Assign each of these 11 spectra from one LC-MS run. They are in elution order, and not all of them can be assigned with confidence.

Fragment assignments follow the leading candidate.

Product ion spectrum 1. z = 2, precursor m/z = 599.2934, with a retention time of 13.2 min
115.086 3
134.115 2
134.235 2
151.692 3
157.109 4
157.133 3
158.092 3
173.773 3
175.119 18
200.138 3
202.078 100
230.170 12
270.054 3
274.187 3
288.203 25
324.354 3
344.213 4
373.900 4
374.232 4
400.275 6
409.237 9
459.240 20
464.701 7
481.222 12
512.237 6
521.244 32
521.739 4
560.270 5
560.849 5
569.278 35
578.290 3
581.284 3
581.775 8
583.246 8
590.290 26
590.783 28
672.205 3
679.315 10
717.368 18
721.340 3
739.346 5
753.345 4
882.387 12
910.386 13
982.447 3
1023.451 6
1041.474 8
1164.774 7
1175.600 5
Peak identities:
y1 +R	175.119
y2 +L	288.203
y5 +HYE	717.368
b1 +(+229.16)-N	344.213
b2 +D(+21.98)	481.222
b5 +HYE	910.386
b6^2 +L	512.237
y1-18	157.109
y1-17	158.092
a5	882.387
p-18^2	590.290
p-17^2	590.783
whole tag	230.170
Assignment: (+229.16)-NDHYELR with a sodium ion in place of a proton (+21.982 Da) (unlocalised) 90%

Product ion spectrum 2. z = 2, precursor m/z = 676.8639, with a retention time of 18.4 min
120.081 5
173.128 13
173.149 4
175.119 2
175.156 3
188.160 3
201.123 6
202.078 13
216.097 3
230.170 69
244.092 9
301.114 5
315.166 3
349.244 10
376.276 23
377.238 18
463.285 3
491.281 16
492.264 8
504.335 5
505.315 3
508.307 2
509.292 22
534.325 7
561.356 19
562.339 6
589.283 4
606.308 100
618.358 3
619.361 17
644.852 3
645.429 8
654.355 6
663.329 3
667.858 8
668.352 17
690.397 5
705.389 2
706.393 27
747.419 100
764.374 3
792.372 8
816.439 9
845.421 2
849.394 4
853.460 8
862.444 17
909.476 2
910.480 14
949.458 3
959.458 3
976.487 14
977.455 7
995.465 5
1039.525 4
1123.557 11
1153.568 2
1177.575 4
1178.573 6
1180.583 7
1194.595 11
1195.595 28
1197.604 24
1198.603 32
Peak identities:
y1 +K(+229.16)	376.276
y2 +Q	504.335
y3 +G	561.356
y4 +E	690.397
y5 +G	747.419
y6 +N(+0.98)	862.444
y7 +N	976.487
b1 +(+229.16)-F	377.238
b2 +N	491.281
b3 +N(+0.98)	606.308
b4 +G	663.329
b5 +E	792.372
b6 +G	849.394
b7 +Q	977.455
y6-17	845.421
b3-17	589.283
a1	349.244
a2	463.285
a5	764.374
a7	949.458
p-18^2	667.858
p-17^2	668.352
GEG internal	244.092
immonium F	120.081
whole tag	230.170
Assignment: (+229.16)-FNN(+0.98)GEGQK(+229.16) 99%
Calculated monoisotopic mass: 1351.7138 Da
Precursor mass error: -0.4 ppm
Stretches of unproven order: none

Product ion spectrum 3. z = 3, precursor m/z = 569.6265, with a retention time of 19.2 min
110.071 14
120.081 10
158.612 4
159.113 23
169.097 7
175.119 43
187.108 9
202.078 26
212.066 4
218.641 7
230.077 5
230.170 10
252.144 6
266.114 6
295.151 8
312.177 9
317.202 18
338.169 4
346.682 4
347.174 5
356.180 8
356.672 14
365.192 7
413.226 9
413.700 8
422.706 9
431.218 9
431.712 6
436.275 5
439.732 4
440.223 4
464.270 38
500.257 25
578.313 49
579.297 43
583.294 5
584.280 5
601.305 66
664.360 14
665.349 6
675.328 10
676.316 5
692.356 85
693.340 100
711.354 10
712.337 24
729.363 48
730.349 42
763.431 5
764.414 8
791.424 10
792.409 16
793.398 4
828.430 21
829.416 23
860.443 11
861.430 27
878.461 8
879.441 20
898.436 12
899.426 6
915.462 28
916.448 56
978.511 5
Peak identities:
y1 +R	175.119
y2 +H	312.177
y3 +T	413.226
y4 +S	500.257
y5 +T	601.305
y6 +Q	729.363
y7 +V	828.430
y8 +S	915.462
b1 +(+229.16)-S	317.202
b2 +F	464.270
b3 +N(+0.98)	579.297
b4 +N	693.340
b5 +V	792.409
b6 +S	879.441
b7 +V	978.511
y2-17	295.151
y5-18	583.294
y5-17	584.280
y6-18	711.354
y6-17	712.337
y6-18^2	356.180
y6-17^2	356.672
y8-17	898.436
b4-18	675.328
b4-17	676.316
b6-18	861.430
a2	436.275
a4	665.349
a5	764.414
VS-28 internal	159.113
VS-18 internal	169.097
VS internal	187.108
N(+0.98)N internal	230.077
immonium H	110.071
immonium F	120.081
whole tag	230.170
Assignment: (+229.16)-SFN(+0.98)NVSVQTSTHR 50%; else (+229.16)-SFNN(+0.98)VSVQTSTHR 45%
The fragments leave the site open.

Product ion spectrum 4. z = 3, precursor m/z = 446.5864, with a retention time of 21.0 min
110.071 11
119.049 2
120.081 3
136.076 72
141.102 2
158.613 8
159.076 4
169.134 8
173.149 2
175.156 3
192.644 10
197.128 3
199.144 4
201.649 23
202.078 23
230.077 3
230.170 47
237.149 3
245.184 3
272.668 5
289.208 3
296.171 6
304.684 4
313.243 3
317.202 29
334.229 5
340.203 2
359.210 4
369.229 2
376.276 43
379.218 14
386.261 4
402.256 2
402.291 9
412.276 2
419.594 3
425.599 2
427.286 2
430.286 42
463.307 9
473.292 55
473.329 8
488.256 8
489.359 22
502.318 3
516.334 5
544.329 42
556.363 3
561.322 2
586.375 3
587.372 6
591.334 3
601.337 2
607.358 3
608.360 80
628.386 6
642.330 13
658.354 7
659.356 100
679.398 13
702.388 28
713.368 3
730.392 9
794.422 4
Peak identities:
y1 +K(+229.16)	376.276
y3 +YS(-18.01)	608.360
y3^2	304.684
y4 +A	679.398
y4^2	340.203
y5 +D	794.422
b1 +(+229.16)-S	317.202
b2 +I	430.286
b3 +N	544.329
b4 +D	659.356
b5 +A	730.392
y2-18	427.286
y3-17	591.334
y3-17^2	296.171
b2-18	412.276
b4-17	642.330
b5-17	713.368
a1	289.208
a2	402.291
a3	516.334
ND internal	230.077
immonium Y	136.076
whole tag	230.170
Assignment: (+229.16)-SINDAYS(-18.01)K(+229.16) 85%; else something unlisted 15%
Calculated monoisotopic mass: 1336.7393 Da
Precursor mass error: -1.4 ppm
Stretches of unproven order: Y6-S7

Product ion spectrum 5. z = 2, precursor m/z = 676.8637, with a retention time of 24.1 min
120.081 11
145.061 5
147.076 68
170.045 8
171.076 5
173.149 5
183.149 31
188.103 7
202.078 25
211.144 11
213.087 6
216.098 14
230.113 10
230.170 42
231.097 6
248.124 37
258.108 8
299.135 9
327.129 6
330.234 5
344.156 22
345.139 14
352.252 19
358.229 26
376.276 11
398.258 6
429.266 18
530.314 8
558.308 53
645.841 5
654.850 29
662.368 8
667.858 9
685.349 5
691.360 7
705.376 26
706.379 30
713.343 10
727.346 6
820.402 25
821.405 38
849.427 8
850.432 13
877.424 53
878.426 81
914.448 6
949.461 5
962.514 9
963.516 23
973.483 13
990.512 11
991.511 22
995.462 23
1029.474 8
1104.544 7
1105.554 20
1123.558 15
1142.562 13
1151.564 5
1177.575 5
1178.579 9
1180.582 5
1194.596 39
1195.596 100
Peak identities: none made
Assignment: not identified

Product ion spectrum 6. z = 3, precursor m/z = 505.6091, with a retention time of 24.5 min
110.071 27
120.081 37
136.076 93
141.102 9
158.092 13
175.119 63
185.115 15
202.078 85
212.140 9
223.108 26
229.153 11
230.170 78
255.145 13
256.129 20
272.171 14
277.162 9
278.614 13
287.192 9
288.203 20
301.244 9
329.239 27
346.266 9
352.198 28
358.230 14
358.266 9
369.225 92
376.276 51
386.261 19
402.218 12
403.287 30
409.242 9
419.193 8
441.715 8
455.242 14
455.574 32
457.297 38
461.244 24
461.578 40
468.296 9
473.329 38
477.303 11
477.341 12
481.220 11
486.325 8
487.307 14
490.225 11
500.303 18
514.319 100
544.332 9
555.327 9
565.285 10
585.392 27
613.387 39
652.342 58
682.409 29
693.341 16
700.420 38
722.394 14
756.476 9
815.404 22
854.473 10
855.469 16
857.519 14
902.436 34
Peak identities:
y1 +R	175.119
y2 +P	272.171
y3 +P	369.225
y3^2	185.115
y4 +V	468.296
y5 +S	555.327
y6 +D(-18.01)	652.342
y7 +Y	815.404
y8 +S	902.436
b1 +(+229.16)-V	329.239
b2 +Q	457.297
b3 +G	514.319
b4 +V	613.387
b5 +S	700.420
y1-17	158.092
y2-17	255.145
y3-17	352.198
b5-18	682.409
a1	301.244
a3	486.325
a4	585.392
immonium Y	136.076
whole tag	230.170
Assignment: (+229.16)-VQGVSYD(-18.01)SVPPR 80%; else (+229.16)-VQGVSYDS(-18.01)VPPR 10%
The fragments leave the site open.

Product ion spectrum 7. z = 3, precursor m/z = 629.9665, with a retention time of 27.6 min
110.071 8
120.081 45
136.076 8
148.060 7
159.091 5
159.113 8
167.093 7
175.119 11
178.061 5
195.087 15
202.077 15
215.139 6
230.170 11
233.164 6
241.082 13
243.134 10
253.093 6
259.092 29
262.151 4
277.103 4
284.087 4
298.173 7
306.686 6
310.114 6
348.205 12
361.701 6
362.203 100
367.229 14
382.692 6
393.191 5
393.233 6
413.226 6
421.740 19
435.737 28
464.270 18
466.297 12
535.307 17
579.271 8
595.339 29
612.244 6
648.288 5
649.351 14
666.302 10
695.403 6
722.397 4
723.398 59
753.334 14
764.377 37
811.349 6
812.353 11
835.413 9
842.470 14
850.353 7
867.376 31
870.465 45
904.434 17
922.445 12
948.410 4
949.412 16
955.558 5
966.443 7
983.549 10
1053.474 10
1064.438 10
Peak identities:
y1 +R	175.119
y2 +S	262.151
y3 +M	393.191
y4 +W	579.271
y5 +S	666.302
y6 +S	753.334
y7 +N	867.376
y8 +V	966.443
y9 +S	1053.474
b1 +(+229.16)-Y	393.233
b2 +A	464.270
b3 +A	535.307
b4 +N	649.351
b5 +N(+0.98)	764.377
b6 +A	835.413
b7 +S	922.445
y5-18	648.288
y7-17	850.353
y8-17	949.412
b7-18	904.434
immonium Y	136.076
immonium W	159.091
whole tag	230.170
Assignment: (+229.16)-YAANN(+0.98)ASVNSSWMSR 98%
Calculated monoisotopic mass: 1886.8784 Da
Precursor mass error: -0.4 ppm
Stretches of unproven order: none

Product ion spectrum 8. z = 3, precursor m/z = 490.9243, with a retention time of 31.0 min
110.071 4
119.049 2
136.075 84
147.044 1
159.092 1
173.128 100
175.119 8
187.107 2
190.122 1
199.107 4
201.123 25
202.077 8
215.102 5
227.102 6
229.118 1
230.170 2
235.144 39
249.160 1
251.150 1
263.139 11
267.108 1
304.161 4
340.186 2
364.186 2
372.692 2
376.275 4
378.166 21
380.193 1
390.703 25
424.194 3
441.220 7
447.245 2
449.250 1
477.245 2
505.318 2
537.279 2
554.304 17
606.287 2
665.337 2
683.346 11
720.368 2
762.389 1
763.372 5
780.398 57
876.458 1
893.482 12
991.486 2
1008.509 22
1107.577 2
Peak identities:
y1 +R	175.119
y2 +E	304.161
y3 +H	441.220
y4 +L	554.304
y5 +E	683.346
y6 +P	780.398
y6^2	390.703
y7 +L	893.482
y7^2	447.245
y8 +D	1008.509
y9 +V	1107.577
b2 +SI	201.123
b3 +Y	364.186
y3-17	424.194
y4-17	537.279
y5-18	665.337
y6-18	762.389
y6-17	763.372
y7-17	876.458
y8-17	991.486
a2	173.128
VD-28 internal	187.107
PE-28 internal	199.107
VD internal	215.102
PE internal	227.102
DL internal	229.118
YV-28 internal	235.144
LH internal	251.150
YV internal	263.139
HE internal	267.108
LPE internal	340.186
YVD internal	378.166
ELH internal	380.193
PELH internal	477.245
PELHE internal	606.287
immonium H	110.071
immonium Y	136.075
Assignment: SIYVDLPELHER 99%
Calculated monoisotopic mass: 1469.7514 Da
Precursor mass error: -0.3 ppm
Stretches of unproven order: S1-I2

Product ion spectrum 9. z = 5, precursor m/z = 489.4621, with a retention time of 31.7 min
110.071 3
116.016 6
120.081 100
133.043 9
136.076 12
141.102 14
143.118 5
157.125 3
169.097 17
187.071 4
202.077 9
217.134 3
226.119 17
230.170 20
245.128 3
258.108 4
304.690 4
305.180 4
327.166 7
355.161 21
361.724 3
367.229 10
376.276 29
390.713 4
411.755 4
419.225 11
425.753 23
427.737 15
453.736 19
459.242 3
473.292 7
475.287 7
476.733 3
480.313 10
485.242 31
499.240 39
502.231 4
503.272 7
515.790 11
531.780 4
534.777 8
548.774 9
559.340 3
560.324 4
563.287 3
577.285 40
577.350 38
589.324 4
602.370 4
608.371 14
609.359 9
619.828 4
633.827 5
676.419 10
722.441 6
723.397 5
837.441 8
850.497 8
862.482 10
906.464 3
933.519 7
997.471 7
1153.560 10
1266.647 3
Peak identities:
y1 +K(+229.16)	376.276
y3 +SN	577.350
y4 +V	676.419
y6 +GE	862.482
y7 +A	933.519
y8^2 +P	515.790
y9^2 +F	589.324
b1 +(+229.16)-H	367.229
b2 +L	480.313
b3 +Q	608.371
b3^2	304.690
b4 +N(+0.98)	723.397
b5^2 +G	390.713
b6 +G	837.441
b6^2	419.225
b7 +C(+57.02)	997.471
b7^2	499.240
b8^2 +V	548.774
b9 +G	1153.560
b9^2	577.285
b10 +I	1266.647
b10^2	633.827
y2-17	473.292
y3-18	559.340
y3-17	560.324
PA-28 internal	141.102
PA internal	169.097
GE internal	187.071
FP-28 internal	217.134
PAG internal	226.119
FP internal	245.128
AGE internal	258.108
PAGE internal	355.161
immonium H	110.071
immonium F	120.081
immonium C(cam)	133.043
whole tag	230.170
Assignment: (+229.16)-HLQN(+0.98)GGC(+57.02)VGIFPAGEVSNK(+229.16) 95%
Calculated monoisotopic mass: 2442.2731 Da
Precursor mass error: +0.4 ppm
Stretches of unproven order: G14-E15, S17-N18

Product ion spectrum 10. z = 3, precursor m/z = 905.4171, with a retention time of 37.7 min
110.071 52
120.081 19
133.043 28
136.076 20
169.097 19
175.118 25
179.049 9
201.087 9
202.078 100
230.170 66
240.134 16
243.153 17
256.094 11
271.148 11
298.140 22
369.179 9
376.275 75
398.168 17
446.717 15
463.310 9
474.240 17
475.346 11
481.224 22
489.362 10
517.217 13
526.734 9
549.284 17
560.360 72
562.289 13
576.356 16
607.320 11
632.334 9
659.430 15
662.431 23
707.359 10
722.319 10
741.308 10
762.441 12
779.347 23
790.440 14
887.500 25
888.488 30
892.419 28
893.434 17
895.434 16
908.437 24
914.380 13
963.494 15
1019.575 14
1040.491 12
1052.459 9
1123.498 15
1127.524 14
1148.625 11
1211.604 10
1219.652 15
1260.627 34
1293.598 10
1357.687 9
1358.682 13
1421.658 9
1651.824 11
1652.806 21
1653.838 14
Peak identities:
y1 +R	175.118
y9	963.494
y12 +PAE	1260.627
b3 +(+229.16)-C(+57.02)TA	562.289
b4 +C(+57.02)	722.319
b5 +G	779.347
b6 +L	892.419
b7 +C(+57.02)	1052.459
b8 +A	1123.498
b10 +VA	1293.598
immonium C(cam)	133.043
whole tag	230.170
Assignment: (+229.16)-C(+57.02)TAC(+57.02)GLC(+57.02)AVAC(+57.02)PAEAITMTAAER as its M+1 isotope 90%
Calculated monoisotopic mass: 2712.2365 Da
Stretches of unproven order: C1-A3, V9-A10, P12-E14, A15-E22

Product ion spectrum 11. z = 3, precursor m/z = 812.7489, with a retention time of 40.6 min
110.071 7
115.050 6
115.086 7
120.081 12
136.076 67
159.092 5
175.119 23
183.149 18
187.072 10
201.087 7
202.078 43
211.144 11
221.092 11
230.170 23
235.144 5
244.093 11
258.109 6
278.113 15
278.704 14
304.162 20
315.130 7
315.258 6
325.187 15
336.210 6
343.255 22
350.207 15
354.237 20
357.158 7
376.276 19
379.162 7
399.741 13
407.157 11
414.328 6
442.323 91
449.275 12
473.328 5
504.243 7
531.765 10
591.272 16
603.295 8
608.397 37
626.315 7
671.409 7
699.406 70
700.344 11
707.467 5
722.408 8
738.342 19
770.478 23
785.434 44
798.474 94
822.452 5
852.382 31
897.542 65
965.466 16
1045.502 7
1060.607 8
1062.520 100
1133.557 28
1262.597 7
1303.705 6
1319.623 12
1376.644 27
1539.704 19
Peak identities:
y1 +R	175.119
y2 +E	304.162
y4 +AE	504.243
y5 +S	591.272
y6 +F	738.342
y7 +N	852.382
y8 +L	965.466
y9 +P	1062.520
y9^2	531.765
y10 +A	1133.557
y11 +E	1262.597
y12 +G	1319.623
y13 +G	1376.644
y14 +Y	1539.704
b1 +(+229.16)-L	343.255
b2 +V	442.323
b4 +PC(+57.02)	699.406
b5 +V	798.474
b6 +V	897.542
b7 +Y	1060.607
y9-17	1045.502
a1	315.258
a2	414.328
a4	671.409
a5	770.478
GG internal	115.050
PL-28 internal	183.149
GE internal	187.072
EA internal	201.087
PL internal	211.144
YG internal	221.092
GGE internal	244.093
GEA internal	258.109
YGG internal	278.113
GGEA internal	315.130
PLN internal	325.187
VPC(+57.02) internal	357.158
YGGE internal	407.157
immonium F	120.081
immonium Y	136.076
whole tag	230.170
Assignment: (+229.16)-LVPC(+57.02)VVYGGEAPLNFSAEER 99%
Calculated monoisotopic mass: 2435.2358 Da
Precursor mass error: -4.5 ppm
Stretches of unproven order: P3-C4, A17-E18

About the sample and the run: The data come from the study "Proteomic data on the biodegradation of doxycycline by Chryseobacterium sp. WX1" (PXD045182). Species: Chryseobacterium sp. P567. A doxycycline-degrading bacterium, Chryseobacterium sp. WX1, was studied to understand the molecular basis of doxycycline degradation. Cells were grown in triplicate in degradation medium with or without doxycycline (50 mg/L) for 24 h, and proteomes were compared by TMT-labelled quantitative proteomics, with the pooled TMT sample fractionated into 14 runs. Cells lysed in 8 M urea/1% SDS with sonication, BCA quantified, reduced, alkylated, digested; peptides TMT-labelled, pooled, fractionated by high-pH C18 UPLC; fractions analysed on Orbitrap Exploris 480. Recorded for this sample: strain: WX1; material: cells; time: 24 h; medium: doxycycline degradation medium. Digest: trypsin. Run on Orbitrap Exploris 480, fragmented with HCD.